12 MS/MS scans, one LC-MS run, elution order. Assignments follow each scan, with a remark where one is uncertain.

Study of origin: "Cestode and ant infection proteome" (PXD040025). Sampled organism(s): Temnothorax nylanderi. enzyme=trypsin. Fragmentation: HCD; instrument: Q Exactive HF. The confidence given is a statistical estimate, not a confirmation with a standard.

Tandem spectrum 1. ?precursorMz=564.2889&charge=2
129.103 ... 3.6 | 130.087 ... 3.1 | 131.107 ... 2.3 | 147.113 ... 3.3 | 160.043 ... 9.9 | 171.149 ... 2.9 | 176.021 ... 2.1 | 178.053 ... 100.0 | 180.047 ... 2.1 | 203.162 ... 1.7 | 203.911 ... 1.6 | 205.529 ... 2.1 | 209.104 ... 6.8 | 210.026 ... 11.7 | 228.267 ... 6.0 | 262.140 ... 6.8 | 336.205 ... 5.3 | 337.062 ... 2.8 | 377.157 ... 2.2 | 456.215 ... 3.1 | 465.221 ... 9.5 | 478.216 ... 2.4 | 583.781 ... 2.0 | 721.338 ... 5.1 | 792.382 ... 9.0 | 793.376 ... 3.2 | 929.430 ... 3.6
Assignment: VVHATAATDDK - 99%
Chemical formula: C47H78N14O18; Precursor error: +1.2 ppm
Matched peaks:
129.103 ... 3.6 y1-H2O | 130.087 ... 3.1 y1-NH3 | 131.107 ... 2.3 ? | 147.113 ... 3.3 y1 | 160.043 ... 9.9 ? | 171.149 ... 2.9 a2 | 176.021 ... 2.1 ? | 178.053 ... 100.0 ? | 180.047 ... 2.1 ? | 203.162 ... 1.7 ? | 203.911 ... 1.6 ? | 205.529 ... 2.1 ? | 209.104 ... 6.8 ? | 210.026 ... 11.7 ? | 228.267 ... 6.0 ? | 262.140 ... 6.8 y2 | 336.205 ... 5.3 b3 | 337.062 ... 2.8 ? | 377.157 ... 2.2 ? | 456.215 ... 3.1 y9-H2O++ | 465.221 ... 9.5 y9++ | 478.216 ... 2.4 y4 | 583.781 ... 2.0 ? | 721.338 ... 5.1 y7 | 792.382 ... 9.0 y8 | 793.376 ... 3.2 ? | 929.430 ... 3.6 y9

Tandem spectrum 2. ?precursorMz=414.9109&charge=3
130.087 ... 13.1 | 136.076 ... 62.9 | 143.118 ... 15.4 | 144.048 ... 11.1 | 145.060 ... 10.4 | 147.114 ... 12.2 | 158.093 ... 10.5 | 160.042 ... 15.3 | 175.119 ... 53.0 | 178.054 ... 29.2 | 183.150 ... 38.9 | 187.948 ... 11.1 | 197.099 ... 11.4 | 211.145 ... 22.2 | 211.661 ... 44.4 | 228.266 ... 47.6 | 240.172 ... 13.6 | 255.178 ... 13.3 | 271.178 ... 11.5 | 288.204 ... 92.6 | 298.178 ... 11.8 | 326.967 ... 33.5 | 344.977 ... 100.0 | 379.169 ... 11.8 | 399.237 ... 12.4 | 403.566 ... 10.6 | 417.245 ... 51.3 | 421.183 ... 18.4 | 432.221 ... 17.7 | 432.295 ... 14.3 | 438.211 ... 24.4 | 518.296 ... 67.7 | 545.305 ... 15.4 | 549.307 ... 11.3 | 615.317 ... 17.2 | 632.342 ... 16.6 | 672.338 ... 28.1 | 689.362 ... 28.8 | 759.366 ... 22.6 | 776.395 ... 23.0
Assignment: KKPLSGNTELR - 99%
Chemical formula: C53H95N17O17; Precursor error: +1.4 ppm
Matched peaks:
130.087 ... 13.1 ? | 136.076 ... 62.9 ? | 143.118 ... 15.4 ? | 144.048 ... 11.1 ? | 145.060 ... 10.4 int SG | 147.114 ... 12.2 ? | 158.093 ... 10.5 y1-NH3 | 160.042 ... 15.3 ? | 175.119 ... 53.0 y1 | 178.054 ... 29.2 ? | 183.150 ... 38.9 int PL-CO | 187.948 ... 11.1 ? | 197.099 ... 11.4 ? | 211.145 ... 22.2 int PL | 211.661 ... 44.4 ? | 228.266 ... 47.6 ? | 240.172 ... 13.6 b2-NH3 | 255.178 ... 13.3 ? | 271.178 ... 11.5 y2-NH3 | 288.204 ... 92.6 y2 | 298.178 ... 11.8 int PLS | 326.967 ... 33.5 ? | 344.977 ... 100.0 ? | 379.169 ... 11.8 ? | 399.237 ... 12.4 y3-H2O | 403.566 ... 10.6 ? | 417.245 ... 51.3 y3 | 421.183 ... 18.4 ? | 432.221 ... 17.7 ? | 432.295 ... 14.3 ? | 438.211 ... 24.4 ? | 518.296 ... 67.7 y4 | 545.305 ... 15.4 ? | 549.307 ... 11.3 y10-NH3++ | 615.317 ... 17.2 y5-NH3 | 632.342 ... 16.6 y5 | 672.338 ... 28.1 y6-NH3 | 689.362 ... 28.8 y6 | 759.366 ... 22.6 y7-NH3 | 776.395 ... 23.0 y7

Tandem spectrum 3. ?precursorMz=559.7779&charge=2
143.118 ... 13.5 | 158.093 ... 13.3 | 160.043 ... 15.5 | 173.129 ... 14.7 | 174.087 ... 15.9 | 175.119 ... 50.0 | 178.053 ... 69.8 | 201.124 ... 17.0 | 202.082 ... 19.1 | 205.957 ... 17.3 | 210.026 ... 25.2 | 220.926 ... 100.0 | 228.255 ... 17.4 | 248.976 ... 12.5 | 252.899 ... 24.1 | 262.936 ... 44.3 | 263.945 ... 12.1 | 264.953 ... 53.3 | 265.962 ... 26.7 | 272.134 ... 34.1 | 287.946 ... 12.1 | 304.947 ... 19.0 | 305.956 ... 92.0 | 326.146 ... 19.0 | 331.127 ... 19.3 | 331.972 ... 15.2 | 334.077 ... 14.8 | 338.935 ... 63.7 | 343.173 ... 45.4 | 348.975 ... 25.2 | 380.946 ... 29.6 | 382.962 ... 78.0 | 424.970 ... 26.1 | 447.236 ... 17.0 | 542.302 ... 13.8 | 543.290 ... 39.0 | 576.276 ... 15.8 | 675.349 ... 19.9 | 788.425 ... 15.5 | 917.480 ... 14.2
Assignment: NSEIVEHYK - 90%
Chemical formula: C49H75N13O17; Precursor error: +0.8 ppm
Matched peaks:
143.118 ... 13.5 ? | 158.093 ... 13.3 ? | 160.043 ... 15.5 ? | 173.129 ... 14.7 ? | 174.087 ... 15.9 a2 | 175.119 ... 50.0 ? | 178.053 ... 69.8 ? | 201.124 ... 17.0 ? | 202.082 ... 19.1 b2 | 205.957 ... 17.3 ? | 210.026 ... 25.2 ? | 220.926 ... 100.0 ? | 228.255 ... 17.4 ? | 248.976 ... 12.5 ? | 252.899 ... 24.1 ? | 262.936 ... 44.3 ? | 263.945 ... 12.1 ? | 264.953 ... 53.3 ? | 265.962 ... 26.7 ? | 272.134 ... 34.1 ? | 287.946 ... 12.1 ? | 304.947 ... 19.0 ? | 305.956 ... 92.0 ? | 326.146 ... 19.0 ? | 331.127 ... 19.3 b3 | 331.972 ... 15.2 ? | 334.077 ... 14.8 ? | 338.935 ... 63.7 ? | 343.173 ... 45.4 ? | 348.975 ... 25.2 ? | 380.946 ... 29.6 ? | 382.962 ... 78.0 ? | 424.970 ... 26.1 ? | 447.236 ... 17.0 y3 | 542.302 ... 13.8 ? | 543.290 ... 39.0 ? | 576.276 ... 15.8 y4 | 675.349 ... 19.9 y5 | 788.425 ... 15.5 y6 | 917.480 ... 14.2 y7

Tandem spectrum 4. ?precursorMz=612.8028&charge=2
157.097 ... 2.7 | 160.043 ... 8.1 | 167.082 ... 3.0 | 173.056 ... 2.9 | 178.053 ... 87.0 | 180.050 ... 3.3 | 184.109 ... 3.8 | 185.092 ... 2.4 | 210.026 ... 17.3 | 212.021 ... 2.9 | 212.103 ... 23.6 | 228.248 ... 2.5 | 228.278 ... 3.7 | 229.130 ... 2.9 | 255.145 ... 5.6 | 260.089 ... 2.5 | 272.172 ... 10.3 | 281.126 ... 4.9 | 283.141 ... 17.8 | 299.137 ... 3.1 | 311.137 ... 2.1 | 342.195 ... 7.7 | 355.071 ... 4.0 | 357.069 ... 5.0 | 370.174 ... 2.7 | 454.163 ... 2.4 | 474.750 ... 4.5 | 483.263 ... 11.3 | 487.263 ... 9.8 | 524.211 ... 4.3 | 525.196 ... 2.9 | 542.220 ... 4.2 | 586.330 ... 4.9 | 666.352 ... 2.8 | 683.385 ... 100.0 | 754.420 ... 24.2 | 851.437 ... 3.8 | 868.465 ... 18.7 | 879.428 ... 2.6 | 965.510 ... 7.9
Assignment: GDSPNAPVSQPR - 99%
Chemical formula: C50H81N17O19; Precursor error: +1.3 ppm
Matched peaks:
157.097 ... 2.7 int SP-CO | 160.043 ... 8.1 ? | 167.082 ... 3.0 int SP-H2O | 173.056 ... 2.9 b2 | 178.053 ... 87.0 ? | 180.050 ... 3.3 ? | 184.109 ... 3.8 int PN-CO | 185.092 ... 2.4 int SP | 210.026 ... 17.3 ? | 212.021 ... 2.9 ? | 212.103 ... 23.6 int PN | 228.248 ... 2.5 ? | 228.278 ... 3.7 ? | 229.130 ... 2.9 ? | 255.145 ... 5.6 y2-NH3 | 260.089 ... 2.5 b3 | 272.172 ... 10.3 y2 | 281.126 ... 4.9 int SPN-H2O | 283.141 ... 17.8 int PNA | 299.137 ... 3.1 int SPN | 311.137 ... 2.1 ? | 342.195 ... 7.7 y6++ | 355.071 ... 4.0 ? | 357.069 ... 5.0 ? | 370.174 ... 2.7 int SPNA | 454.163 ... 2.4 ? | 474.750 ... 4.5 y9-NH3++ | 483.263 ... 11.3 y9++ | 487.263 ... 9.8 y4 | 524.211 ... 4.3 b6-H2O | 525.196 ... 2.9 b6-NH3 | 542.220 ... 4.2 b6 | 586.330 ... 4.9 y5 | 666.352 ... 2.8 y6-NH3 | 683.385 ... 100.0 y6 | 754.420 ... 24.2 y7 | 851.437 ... 3.8 y8-NH3 | 868.465 ... 18.7 y8 | 879.428 ... 2.6 ? | 965.510 ... 7.9 y9

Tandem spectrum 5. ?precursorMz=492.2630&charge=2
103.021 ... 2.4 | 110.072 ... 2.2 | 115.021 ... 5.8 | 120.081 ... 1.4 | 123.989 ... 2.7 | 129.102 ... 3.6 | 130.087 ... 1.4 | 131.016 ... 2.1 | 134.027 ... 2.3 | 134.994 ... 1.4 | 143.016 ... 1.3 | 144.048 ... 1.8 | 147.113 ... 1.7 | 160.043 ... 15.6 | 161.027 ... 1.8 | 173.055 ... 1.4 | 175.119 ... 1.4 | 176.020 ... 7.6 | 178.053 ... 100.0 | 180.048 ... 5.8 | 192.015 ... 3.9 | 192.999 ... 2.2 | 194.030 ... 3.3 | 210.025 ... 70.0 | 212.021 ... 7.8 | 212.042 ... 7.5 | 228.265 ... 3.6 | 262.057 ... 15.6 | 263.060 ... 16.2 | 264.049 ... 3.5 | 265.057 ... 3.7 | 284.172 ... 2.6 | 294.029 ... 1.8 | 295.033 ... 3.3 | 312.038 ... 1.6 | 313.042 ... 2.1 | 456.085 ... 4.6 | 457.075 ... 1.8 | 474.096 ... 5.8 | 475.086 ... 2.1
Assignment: DGDSLVIHK - 90%
Chemical formula: C42H70N12O15; Precursor error: +3.1 ppm
Matched peaks:
103.021 ... 2.4 ? | 110.072 ... 2.2 H immonium | 115.021 ... 5.8 ? | 120.081 ... 1.4 ? | 123.989 ... 2.7 ? | 129.102 ... 3.6 y1-H2O | 130.087 ... 1.4 y1-NH3 | 131.016 ... 2.1 ? | 134.027 ... 2.3 ? | 134.994 ... 1.4 ? | 143.016 ... 1.3 ? | 144.048 ... 1.8 ? | 147.113 ... 1.7 y1 | 160.043 ... 15.6 ? | 161.027 ... 1.8 ? | 173.055 ... 1.4 b2 | 175.119 ... 1.4 ? | 176.020 ... 7.6 ? | 178.053 ... 100.0 ? | 180.048 ... 5.8 ? | 192.015 ... 3.9 ? | 192.999 ... 2.2 ? | 194.030 ... 3.3 ? | 210.025 ... 70.0 ? | 212.021 ... 7.8 ? | 212.042 ... 7.5 ? | 228.265 ... 3.6 ? | 262.057 ... 15.6 ? | 263.060 ... 16.2 ? | 264.049 ... 3.5 ? | 265.057 ... 3.7 ? | 284.172 ... 2.6 y2 | 294.029 ... 1.8 ? | 295.033 ... 3.3 ? | 312.038 ... 1.6 ? | 313.042 ... 2.1 ? | 456.085 ... 4.6 ? | 457.075 ... 1.8 ? | 474.096 ... 5.8 ? | 475.086 ... 2.1 ?

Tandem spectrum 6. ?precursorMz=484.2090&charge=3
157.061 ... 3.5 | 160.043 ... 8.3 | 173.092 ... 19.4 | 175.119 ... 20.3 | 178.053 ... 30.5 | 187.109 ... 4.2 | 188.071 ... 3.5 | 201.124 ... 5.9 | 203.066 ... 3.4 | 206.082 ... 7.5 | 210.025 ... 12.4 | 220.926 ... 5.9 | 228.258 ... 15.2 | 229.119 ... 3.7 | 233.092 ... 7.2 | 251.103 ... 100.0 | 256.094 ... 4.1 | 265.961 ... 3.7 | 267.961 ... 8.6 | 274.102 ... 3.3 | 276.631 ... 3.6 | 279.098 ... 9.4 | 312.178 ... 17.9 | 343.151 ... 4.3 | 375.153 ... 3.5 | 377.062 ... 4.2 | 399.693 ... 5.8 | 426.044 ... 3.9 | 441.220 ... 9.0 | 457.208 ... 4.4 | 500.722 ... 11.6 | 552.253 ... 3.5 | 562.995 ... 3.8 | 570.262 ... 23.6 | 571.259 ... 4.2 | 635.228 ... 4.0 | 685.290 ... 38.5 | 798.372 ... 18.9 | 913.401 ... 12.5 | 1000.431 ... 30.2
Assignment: DYTASDLDEEHR - 99%
Chemical formula: C59H87N17O26; Precursor error: +3.0 ppm
Matched peaks:
157.061 ... 3.5 ? | 160.043 ... 8.3 ? | 173.092 ... 19.4 int TA | 175.119 ... 20.3 y1 | 178.053 ... 30.5 ? | 187.109 ... 4.2 ? | 188.071 ... 3.5 ? | 201.124 ... 5.9 int DL-CO | 203.066 ... 3.4 int SD | 206.082 ... 7.5 ? | 210.025 ... 12.4 ? | 220.926 ... 5.9 ? | 228.258 ... 15.2 ? | 229.119 ... 3.7 int DL | 233.092 ... 7.2 ? | 251.103 ... 100.0 a2 | 256.094 ... 4.1 int ASD-H2O | 265.961 ... 3.7 ? | 267.961 ... 8.6 ? | 274.102 ... 3.3 int ASD | 276.631 ... 3.6 y4-H2O++ | 279.098 ... 9.4 b2 | 312.178 ... 17.9 y2 | 343.151 ... 4.3 y5++ | 375.153 ... 3.5 int TASD | 377.062 ... 4.2 ? | 399.693 ... 5.8 y6++ | 426.044 ... 3.9 ? | 441.220 ... 9.0 y3 | 457.208 ... 4.4 y7++ | 500.722 ... 11.6 y8++ | 552.253 ... 3.5 y4-H2O | 562.995 ... 3.8 ? | 570.262 ... 23.6 y4 | 571.259 ... 4.2 ? | 635.228 ... 4.0 b6-H2O | 685.290 ... 38.5 y5 | 798.372 ... 18.9 y6 | 913.401 ... 12.5 y7 | 1000.431 ... 30.2 y8

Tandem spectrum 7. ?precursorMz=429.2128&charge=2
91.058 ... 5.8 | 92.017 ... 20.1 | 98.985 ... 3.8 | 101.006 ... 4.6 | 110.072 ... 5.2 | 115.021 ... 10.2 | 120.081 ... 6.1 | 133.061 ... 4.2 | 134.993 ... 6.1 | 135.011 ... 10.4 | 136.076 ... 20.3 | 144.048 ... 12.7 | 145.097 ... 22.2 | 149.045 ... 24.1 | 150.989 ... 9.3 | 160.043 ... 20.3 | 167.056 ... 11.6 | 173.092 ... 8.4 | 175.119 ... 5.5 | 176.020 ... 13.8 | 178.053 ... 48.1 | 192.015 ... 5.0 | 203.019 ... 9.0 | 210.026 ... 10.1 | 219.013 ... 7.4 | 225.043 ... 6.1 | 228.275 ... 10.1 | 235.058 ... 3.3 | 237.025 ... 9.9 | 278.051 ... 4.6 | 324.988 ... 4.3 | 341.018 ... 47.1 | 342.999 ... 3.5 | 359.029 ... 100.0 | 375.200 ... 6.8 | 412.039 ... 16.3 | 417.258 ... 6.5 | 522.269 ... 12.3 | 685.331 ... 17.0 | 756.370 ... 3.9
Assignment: TAYFAER - 99%
Chemical formula: C39H56N10O12; Precursor error: +3.6 ppm
Matched peaks:
91.058 ... 5.8 ? | 92.017 ... 20.1 ? | 98.985 ... 3.8 ? | 101.006 ... 4.6 ? | 110.072 ... 5.2 ? | 115.021 ... 10.2 ? | 120.081 ... 6.1 F immonium | 133.061 ... 4.2 ? | 134.993 ... 6.1 ? | 135.011 ... 10.4 ? | 136.076 ... 20.3 Y immonium | 144.048 ... 12.7 ? | 145.097 ... 22.2 a2 | 149.045 ... 24.1 ? | 150.989 ... 9.3 ? | 160.043 ... 20.3 ? | 167.056 ... 11.6 ? | 173.092 ... 8.4 b2 | 175.119 ... 5.5 y1 | 176.020 ... 13.8 ? | 178.053 ... 48.1 ? | 192.015 ... 5.0 ? | 203.019 ... 9.0 ? | 210.026 ... 10.1 ? | 219.013 ... 7.4 ? | 225.043 ... 6.1 ? | 228.275 ... 10.1 ? | 235.058 ... 3.3 ? | 237.025 ... 9.9 ? | 278.051 ... 4.6 ? | 324.988 ... 4.3 ? | 341.018 ... 47.1 ? | 342.999 ... 3.5 ? | 359.029 ... 100.0 ? | 375.200 ... 6.8 y3 | 412.039 ... 16.3 ? | 417.258 ... 6.5 ? | 522.269 ... 12.3 y4 | 685.331 ... 17.0 y5 | 756.370 ... 3.9 y6

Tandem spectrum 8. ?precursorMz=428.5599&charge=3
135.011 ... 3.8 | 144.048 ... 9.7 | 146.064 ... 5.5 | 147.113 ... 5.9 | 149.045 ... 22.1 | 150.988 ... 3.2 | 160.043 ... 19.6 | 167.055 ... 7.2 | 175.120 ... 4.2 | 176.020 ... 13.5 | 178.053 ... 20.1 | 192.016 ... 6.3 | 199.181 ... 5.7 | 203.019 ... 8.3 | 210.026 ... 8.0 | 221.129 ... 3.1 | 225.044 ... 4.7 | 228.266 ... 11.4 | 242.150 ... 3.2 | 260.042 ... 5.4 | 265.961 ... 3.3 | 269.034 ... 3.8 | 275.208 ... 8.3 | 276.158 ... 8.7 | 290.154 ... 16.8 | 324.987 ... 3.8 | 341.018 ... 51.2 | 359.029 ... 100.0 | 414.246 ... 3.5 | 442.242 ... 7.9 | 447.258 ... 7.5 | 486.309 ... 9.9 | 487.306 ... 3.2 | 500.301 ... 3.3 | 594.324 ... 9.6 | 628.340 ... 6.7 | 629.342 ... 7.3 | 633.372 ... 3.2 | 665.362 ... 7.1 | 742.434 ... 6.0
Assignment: LQETFAFGDKK - 90%
Chemical formula: C59H90N14O18; Precursor error: +1.6 ppm
Matched peaks:
135.011 ... 3.8 ? | 144.048 ... 9.7 ? | 146.064 ... 5.5 ? | 147.113 ... 5.9 y1 | 149.045 ... 22.1 ? | 150.988 ... 3.2 ? | 160.043 ... 19.6 ? | 167.055 ... 7.2 ? | 175.120 ... 4.2 ? | 176.020 ... 13.5 ? | 178.053 ... 20.1 ? | 192.016 ... 6.3 ? | 199.181 ... 5.7 ? | 203.019 ... 8.3 ? | 210.026 ... 8.0 ? | 221.129 ... 3.1 ? | 225.044 ... 4.7 ? | 228.266 ... 11.4 ? | 242.150 ... 3.2 b2 | 260.042 ... 5.4 ? | 265.961 ... 3.3 ? | 269.034 ... 3.8 ? | 275.208 ... 8.3 y2 | 276.158 ... 8.7 ? | 290.154 ... 16.8 ? | 324.987 ... 3.8 ? | 341.018 ... 51.2 ? | 359.029 ... 100.0 ? | 414.246 ... 3.5 ? | 442.242 ... 7.9 ? | 447.258 ... 7.5 y4 | 486.309 ... 9.9 ? | 487.306 ... 3.2 ? | 500.301 ... 3.3 ? | 594.324 ... 9.6 y5 | 628.340 ... 6.7 ? | 629.342 ... 7.3 ? | 633.372 ... 3.2 ? | 665.362 ... 7.1 y6 | 742.434 ... 6.0 ?

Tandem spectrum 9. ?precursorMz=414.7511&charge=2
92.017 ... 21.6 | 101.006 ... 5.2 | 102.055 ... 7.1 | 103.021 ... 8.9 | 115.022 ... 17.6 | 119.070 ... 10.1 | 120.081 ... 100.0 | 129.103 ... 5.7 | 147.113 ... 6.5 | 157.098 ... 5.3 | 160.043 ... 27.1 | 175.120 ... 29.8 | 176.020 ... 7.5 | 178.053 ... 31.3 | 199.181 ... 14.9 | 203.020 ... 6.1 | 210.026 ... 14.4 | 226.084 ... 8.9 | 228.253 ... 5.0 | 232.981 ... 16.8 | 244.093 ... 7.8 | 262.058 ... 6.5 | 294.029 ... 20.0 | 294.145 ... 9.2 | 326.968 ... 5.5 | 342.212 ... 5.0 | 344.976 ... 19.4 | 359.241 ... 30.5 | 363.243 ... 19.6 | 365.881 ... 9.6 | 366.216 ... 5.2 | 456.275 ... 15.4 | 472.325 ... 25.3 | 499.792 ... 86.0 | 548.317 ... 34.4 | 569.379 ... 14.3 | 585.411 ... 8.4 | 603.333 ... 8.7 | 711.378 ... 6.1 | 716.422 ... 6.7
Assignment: ENIIALR - 90%
Chemical formula: C36H65N11O11; Precursor error: +1.4 ppm
Matched peaks:
92.017 ... 21.6 ? | 101.006 ... 5.2 ? | 102.055 ... 7.1 a1 | 103.021 ... 8.9 ? | 115.022 ... 17.6 ? | 119.070 ... 10.1 ? | 120.081 ... 100.0 ? | 129.103 ... 5.7 ? | 147.113 ... 6.5 ? | 157.098 ... 5.3 ? | 160.043 ... 27.1 ? | 175.120 ... 29.8 y1 | 176.020 ... 7.5 ? | 178.053 ... 31.3 ? | 199.181 ... 14.9 ? | 203.020 ... 6.1 ? | 210.026 ... 14.4 ? | 226.084 ... 8.9 b2-H2O | 228.253 ... 5.0 ? | 232.981 ... 16.8 ? | 244.093 ... 7.8 b2 | 262.058 ... 6.5 ? | 294.029 ... 20.0 ? | 294.145 ... 9.2 ? | 326.968 ... 5.5 ? | 342.212 ... 5.0 y3-NH3 | 344.976 ... 19.4 ? | 359.241 ... 30.5 y3 | 363.243 ... 19.6 ? | 365.881 ... 9.6 ? | 366.216 ... 5.2 ? | 456.275 ... 15.4 ? | 472.325 ... 25.3 y4 | 499.792 ... 86.0 ? | 548.317 ... 34.4 ? | 569.379 ... 14.3 ? | 585.411 ... 8.4 y5 | 603.333 ... 8.7 ? | 711.378 ... 6.1 ? | 716.422 ... 6.7 ?

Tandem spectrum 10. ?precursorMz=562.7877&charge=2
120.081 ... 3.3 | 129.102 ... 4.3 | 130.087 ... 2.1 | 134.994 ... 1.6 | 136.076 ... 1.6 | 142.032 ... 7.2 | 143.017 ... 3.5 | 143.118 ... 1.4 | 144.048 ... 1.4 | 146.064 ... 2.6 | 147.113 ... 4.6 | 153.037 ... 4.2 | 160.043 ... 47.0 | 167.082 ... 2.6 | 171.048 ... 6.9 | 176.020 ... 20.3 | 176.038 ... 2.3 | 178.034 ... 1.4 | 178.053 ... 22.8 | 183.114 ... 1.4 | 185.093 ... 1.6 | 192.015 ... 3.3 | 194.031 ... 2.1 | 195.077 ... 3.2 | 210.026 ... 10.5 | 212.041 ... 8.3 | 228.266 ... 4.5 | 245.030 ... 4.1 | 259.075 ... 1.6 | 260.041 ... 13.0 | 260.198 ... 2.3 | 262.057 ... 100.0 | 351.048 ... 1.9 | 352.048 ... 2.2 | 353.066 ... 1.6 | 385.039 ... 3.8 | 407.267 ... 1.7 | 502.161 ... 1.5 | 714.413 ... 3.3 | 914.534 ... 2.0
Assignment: EM[Oxidation]QDVVFLK - 90%
Chemical formula: C50H81N11O16S; Precursor error: +2.2 ppm
Matched peaks:
120.081 ... 3.3 F immonium | 129.102 ... 4.3 y1-H2O | 130.087 ... 2.1 y1-NH3 | 134.994 ... 1.6 ? | 136.076 ... 1.6 ? | 142.032 ... 7.2 ? | 143.017 ... 3.5 ? | 143.118 ... 1.4 ? | 144.048 ... 1.4 ? | 146.064 ... 2.6 ? | 147.113 ... 4.6 y1 | 153.037 ... 4.2 ? | 160.043 ... 47.0 ? | 167.082 ... 2.6 ? | 171.048 ... 6.9 ? | 176.020 ... 20.3 ? | 176.038 ... 2.3 ? | 178.034 ... 1.4 ? | 178.053 ... 22.8 ? | 183.114 ... 1.4 ? | 185.093 ... 1.6 ? | 192.015 ... 3.3 ? | 194.031 ... 2.1 ? | 195.077 ... 3.2 ? | 210.026 ... 10.5 ? | 212.041 ... 8.3 ? | 228.266 ... 4.5 ? | 245.030 ... 4.1 ? | 259.075 ... 1.6 b2-H2O | 260.041 ... 13.0 ? | 260.198 ... 2.3 y2 | 262.057 ... 100.0 ? | 351.048 ... 1.9 ? | 352.048 ... 2.2 ? | 353.066 ... 1.6 ? | 385.039 ... 3.8 ? | 407.267 ... 1.7 y3 | 502.161 ... 1.5 b4-H2O | 714.413 ... 3.3 ? | 914.534 ... 2.0 ?

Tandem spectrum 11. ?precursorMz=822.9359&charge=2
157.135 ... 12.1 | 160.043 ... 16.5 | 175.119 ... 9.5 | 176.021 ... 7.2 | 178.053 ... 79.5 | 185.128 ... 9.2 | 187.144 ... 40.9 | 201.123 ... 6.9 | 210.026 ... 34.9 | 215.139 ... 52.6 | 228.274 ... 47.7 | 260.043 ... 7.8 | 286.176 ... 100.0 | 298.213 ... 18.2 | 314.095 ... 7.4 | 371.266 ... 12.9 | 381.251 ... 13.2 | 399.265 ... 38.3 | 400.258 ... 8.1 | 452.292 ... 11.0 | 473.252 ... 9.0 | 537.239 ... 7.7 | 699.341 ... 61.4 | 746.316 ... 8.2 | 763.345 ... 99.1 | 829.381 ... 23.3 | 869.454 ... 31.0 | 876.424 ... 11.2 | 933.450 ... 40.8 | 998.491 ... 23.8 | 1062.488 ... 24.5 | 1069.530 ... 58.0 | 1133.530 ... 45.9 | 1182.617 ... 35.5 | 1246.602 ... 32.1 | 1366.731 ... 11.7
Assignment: TIAIIAEGIPENM[Oxidation]TR - 99%
Chemical formula: C70H121N19O24S; Precursor error: +1.2 ppm
Matched peaks:
157.135 ... 12.1 int IA-CO | 160.043 ... 16.5 ? | 175.119 ... 9.5 y1 | 176.021 ... 7.2 ? | 178.053 ... 79.5 ? | 185.128 ... 9.2 int IA | 187.144 ... 40.9 a2 | 201.123 ... 6.9 ? | 210.026 ... 34.9 ? | 215.139 ... 52.6 b2 | 228.274 ... 47.7 ? | 260.043 ... 7.8 ? | 286.176 ... 100.0 b3 | 298.213 ... 18.2 int IAI | 314.095 ... 7.4 ? | 371.266 ... 12.9 a4 | 381.251 ... 13.2 b4-H2O | 399.265 ... 38.3 b4 | 400.258 ... 8.1 ? | 452.292 ... 11.0 ? | 473.252 ... 9.0 ? | 537.239 ... 7.7 y4 | 699.341 ... 61.4 y6-CH4SO | 746.316 ... 8.2 y6-NH3 | 763.345 ... 99.1 y6 | 829.381 ... 23.3 ? | 869.454 ... 31.0 y8-CH4SO | 876.424 ... 11.2 y7 | 933.450 ... 40.8 y8 | 998.491 ... 23.8 y9-CH4SO | 1062.488 ... 24.5 y9 | 1069.530 ... 58.0 y10-CH4SO | 1133.530 ... 45.9 y10 | 1182.617 ... 35.5 y11-CH4SO | 1246.602 ... 32.1 y11 | 1366.731 ... 11.7 y13-CH4SO

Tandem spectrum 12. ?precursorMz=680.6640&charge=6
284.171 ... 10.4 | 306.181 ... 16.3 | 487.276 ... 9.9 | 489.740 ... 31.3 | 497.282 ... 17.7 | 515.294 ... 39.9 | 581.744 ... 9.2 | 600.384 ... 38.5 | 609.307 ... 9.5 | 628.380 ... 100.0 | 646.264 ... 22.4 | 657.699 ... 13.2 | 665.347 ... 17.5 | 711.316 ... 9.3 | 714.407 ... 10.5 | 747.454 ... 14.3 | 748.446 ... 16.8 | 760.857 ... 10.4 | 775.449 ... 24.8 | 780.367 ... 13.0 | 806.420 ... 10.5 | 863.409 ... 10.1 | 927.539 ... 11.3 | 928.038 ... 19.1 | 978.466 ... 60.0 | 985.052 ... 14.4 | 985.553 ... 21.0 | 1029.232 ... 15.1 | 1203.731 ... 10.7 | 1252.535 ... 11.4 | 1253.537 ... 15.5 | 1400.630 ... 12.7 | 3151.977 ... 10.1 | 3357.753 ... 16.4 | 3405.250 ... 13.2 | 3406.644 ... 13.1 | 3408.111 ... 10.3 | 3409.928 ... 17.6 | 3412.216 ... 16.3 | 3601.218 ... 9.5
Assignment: RAVTSLFQSAVIQESGSTTHHEVDVFGGC[Carbamidomethyl]PTDFSFHK - 60%
Matched peaks:
284.171 ... 10.4 y2 | 306.181 ... 16.3 b6-NH3++ | 487.276 ... 9.9 ? | 489.740 ... 31.3 y8++ | 497.282 ... 17.7 b5-H2O | 515.294 ... 39.9 b5 | 581.744 ... 9.2 ? | 600.384 ... 38.5 a6 | 609.307 ... 9.5 ? | 628.380 ... 100.0 b6 | 646.264 ... 22.4 ? | 657.699 ... 13.2 ? | 665.347 ... 17.5 y5 | 711.316 ... 9.3 ? | 714.407 ... 10.5 ? | 747.454 ... 14.3 a7 | 748.446 ... 16.8 ? | 760.857 ... 10.4 ? | 775.449 ... 24.8 b7 | 780.367 ... 13.0 y6 | 806.420 ... 10.5 ? | 863.409 ... 10.1 y7-H2O | 927.539 ... 11.3 ? | 928.038 ... 19.1 ? | 978.466 ... 60.0 y8 | 985.052 ... 14.4 ? | 985.553 ... 21.0 ? | 1029.232 ... 15.1 ? | 1203.731 ... 10.7 ? | 1252.535 ... 11.4 y11 | 1253.537 ... 15.5 y11 M+1 | 1400.630 ... 12.7 ? | 3151.977 ... 10.1 ? | 3357.753 ... 16.4 ? | 3405.250 ... 13.2 ? | 3406.644 ... 13.1 ? | 3408.111 ... 10.3 ? | 3409.928 ... 17.6 ? | 3412.216 ... 16.3 ? | 3601.218 ... 9.5 ?